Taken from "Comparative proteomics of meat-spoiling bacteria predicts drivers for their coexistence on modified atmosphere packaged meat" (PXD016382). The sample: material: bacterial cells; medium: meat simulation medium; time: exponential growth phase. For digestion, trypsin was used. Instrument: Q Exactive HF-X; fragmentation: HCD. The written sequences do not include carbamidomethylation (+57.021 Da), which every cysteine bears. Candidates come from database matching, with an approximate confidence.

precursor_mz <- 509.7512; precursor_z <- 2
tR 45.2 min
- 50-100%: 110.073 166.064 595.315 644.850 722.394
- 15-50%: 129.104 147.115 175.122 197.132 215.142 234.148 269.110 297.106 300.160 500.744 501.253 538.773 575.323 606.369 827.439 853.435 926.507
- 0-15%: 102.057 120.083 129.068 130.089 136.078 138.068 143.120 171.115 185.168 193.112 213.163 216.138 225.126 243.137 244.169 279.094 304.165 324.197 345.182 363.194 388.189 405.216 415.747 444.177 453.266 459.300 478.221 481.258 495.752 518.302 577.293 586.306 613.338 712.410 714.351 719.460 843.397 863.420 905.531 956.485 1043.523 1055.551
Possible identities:
1. [Formyl]-HMFGITER	strong
PTMs: formylation on the N-terminus | Formula: C44H67N13O13S | Backbone bonds with an ion: 7 of 7 | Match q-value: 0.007 | Observed mass: 1017.488 Da | Order not fixed by the main ion series: none
Fragment ions: immonium E 102.057, immonium H 110.073, immonium F 120.083, a1 138.068, int GI-CO 143.120, b1 166.064, int GI 171.115, y1 175.122, int IT-H2O 197.132, int IT 215.142, a2 269.110, b2-H2O 279.094, b2 297.106, y2 304.165, y3-NH3 388.189, y3 405.216, b3 444.177, p-H2O 2+ 500.744, y4 518.302, y5 575.323, y6 722.394, y7 853.435